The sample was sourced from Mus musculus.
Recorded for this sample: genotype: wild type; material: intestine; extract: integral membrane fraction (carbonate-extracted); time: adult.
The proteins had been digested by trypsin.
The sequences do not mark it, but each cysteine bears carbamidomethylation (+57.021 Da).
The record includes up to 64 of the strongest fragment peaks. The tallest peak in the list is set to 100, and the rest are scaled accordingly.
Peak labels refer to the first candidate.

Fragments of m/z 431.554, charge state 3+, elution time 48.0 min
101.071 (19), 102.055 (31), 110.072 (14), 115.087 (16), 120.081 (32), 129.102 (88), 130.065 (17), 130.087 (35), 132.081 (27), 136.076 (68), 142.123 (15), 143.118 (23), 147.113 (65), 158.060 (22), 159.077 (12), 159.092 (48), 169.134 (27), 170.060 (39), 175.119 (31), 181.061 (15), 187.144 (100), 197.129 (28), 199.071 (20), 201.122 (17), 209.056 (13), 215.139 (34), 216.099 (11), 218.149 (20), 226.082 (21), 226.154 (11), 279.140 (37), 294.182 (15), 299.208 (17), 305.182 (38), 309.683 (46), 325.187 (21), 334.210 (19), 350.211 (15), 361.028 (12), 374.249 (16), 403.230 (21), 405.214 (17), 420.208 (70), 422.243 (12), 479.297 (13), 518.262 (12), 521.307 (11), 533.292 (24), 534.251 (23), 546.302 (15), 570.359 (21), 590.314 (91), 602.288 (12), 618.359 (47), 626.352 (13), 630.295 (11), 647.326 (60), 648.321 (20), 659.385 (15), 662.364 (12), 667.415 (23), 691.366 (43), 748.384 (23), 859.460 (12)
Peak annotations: y1+ +K 147.113, y2+ +A 218.149, y3+ +S 305.182, y4+ +D 420.208, y5+ +L 533.292, y6+ +G 590.314, y7+ +T 691.366, b5+ 602.288, y1-H2O+ 129.102, y1-NH3+ 130.087, y2-NH3+ 201.122, Imm-W 159.092
Best candidate: WKDTATGLDSAK - 99%
Mods: none; Formula: C56H89N15O20; Calculated monoisotopic mass: 1291.6408 Da; Share of listed intensity explained: 31%; Bonds covered: 7 of 11; Protein: Aminopeptidase NAALADL1 (Naaladl1, Q7M758); Taxon: Mus musculus; Order not shown by the fragments: W1-A5